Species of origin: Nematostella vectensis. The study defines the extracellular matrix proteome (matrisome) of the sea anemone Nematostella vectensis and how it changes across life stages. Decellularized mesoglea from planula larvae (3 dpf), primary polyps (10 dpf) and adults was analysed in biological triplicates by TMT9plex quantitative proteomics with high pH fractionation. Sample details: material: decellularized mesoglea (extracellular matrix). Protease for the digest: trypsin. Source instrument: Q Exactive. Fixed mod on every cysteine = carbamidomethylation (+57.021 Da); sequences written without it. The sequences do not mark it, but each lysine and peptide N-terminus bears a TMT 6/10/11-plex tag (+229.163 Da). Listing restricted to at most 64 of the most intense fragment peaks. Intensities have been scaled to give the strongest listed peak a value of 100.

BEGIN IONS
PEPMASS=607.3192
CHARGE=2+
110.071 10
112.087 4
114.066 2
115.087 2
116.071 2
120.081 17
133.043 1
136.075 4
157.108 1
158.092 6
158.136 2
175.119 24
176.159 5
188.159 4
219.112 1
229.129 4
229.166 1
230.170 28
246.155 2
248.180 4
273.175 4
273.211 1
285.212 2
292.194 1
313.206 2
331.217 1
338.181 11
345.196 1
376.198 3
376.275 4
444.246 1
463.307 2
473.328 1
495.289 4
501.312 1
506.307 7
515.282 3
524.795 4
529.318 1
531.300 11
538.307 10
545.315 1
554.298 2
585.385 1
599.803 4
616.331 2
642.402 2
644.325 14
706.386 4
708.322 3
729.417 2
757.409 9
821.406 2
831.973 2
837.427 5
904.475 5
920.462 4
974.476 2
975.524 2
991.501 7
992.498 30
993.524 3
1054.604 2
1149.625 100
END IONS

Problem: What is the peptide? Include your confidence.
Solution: M(ox)MAEIFAR
ID confidence: 0.95
Also possible: none

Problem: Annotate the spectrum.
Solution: 175.12: y1, 246.16: y2, 506.31: y4, 706.39: y6, 837.43: y7, 708.32: b4, 821.41: b5, 157.11: y1-H2O, 158.09: y1-NH3, 229.13: y2-NH3, 376.20: y3-NH3, 444.25: b2-CH4SO, 515.28: b3-CH4SO, 644.33: b4-CH4SO, 757.41: b5-CH4SO, 904.48: b6-CH4SO, 112.09: Imm-R-NH3, 120.08: Imm-F, 230.17: cleaved tag

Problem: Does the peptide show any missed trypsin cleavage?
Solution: None present.

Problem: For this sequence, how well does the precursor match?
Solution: Computed m/z 607.3172, giving +3.3 ppm error.